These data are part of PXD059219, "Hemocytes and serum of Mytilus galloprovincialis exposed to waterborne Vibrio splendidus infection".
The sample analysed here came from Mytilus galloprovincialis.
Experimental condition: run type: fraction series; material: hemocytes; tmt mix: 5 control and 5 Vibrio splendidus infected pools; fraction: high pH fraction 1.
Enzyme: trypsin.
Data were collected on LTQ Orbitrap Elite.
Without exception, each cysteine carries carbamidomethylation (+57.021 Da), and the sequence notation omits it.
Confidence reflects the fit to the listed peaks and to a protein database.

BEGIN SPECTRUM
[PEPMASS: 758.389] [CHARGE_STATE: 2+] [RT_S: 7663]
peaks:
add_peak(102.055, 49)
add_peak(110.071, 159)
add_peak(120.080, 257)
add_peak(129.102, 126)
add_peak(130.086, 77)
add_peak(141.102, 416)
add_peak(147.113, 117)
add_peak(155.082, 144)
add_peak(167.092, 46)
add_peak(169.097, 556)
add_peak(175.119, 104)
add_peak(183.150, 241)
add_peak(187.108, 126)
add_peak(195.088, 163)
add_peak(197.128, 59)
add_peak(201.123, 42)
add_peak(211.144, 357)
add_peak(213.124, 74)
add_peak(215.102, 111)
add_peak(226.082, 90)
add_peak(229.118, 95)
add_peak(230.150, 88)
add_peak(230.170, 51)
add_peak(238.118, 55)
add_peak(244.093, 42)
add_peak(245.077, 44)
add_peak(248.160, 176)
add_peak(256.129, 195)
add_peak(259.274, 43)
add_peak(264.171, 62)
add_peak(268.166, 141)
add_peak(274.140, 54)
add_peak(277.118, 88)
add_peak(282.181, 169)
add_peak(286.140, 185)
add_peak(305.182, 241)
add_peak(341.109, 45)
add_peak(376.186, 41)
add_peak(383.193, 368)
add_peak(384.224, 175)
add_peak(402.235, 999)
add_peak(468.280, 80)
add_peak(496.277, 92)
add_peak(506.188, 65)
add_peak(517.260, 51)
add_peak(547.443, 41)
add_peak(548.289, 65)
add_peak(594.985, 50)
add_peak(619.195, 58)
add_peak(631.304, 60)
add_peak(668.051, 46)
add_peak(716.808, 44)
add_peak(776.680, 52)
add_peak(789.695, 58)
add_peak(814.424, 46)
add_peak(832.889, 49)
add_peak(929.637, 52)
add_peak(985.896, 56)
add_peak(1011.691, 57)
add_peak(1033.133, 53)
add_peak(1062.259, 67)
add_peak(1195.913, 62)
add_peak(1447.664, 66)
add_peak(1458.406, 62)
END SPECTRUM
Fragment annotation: 402.24: y4 | 383.19: int PAVD | 211.14: b2 | 120.08: Imm-F | 183.15: a2 | 305.18: y3 | 256.13: int PGT | 286.14: int AVD | 248.16: y2 | 384.22: y4-H2O | 282.18: b3 | 268.17: int PAV | 129.10: y1-H2O | 147.11: y1 | 496.28: b5 | 230.15: y2-H2O | 468.28: a5 | 130.09: y1-NH3 | 506.19: int FEND | 264.17: b3-H2O | 631.30: y6 | 238.12: int PGT-H2O | 517.26: y5 | 102.06: Imm-E | 376.19: int DLF
Putative peptide: LPAVDLFENDPGTK - firm
Modified residues: none
Formula: C68H106N16O23
Source protein: Peroxiredoxin-5 (MGAL_10B088510, A0A8B6GKK6)
Residues: 40-53
Precursor neutral mass: 1514.763 Da
Order not fixed by the main ion series: L1-P2, V4-D5, L6-E8